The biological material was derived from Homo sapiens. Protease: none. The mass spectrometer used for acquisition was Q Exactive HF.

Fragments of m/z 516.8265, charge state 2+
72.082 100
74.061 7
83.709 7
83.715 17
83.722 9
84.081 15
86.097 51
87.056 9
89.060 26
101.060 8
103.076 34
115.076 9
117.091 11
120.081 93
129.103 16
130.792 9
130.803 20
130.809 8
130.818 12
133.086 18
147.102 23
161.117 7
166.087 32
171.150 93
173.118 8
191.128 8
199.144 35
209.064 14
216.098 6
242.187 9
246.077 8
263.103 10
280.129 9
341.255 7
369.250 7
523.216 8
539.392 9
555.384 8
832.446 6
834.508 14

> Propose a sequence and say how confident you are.
#1 VVLKVLTNF 95%

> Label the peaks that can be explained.
72.082 immonium V; 74.061 immonium T; 84.081 immonium K-NH3; 86.097 immonium L/I; 87.056 immonium N; 120.081 immonium F; 166.087 y1; 171.150 a2; 199.144 b2; 216.098 internal TN; 242.187 internal LK; 263.103 y2-NH3; 280.129 y2; 341.255 internal VLK; 539.392 b5; 834.508 y7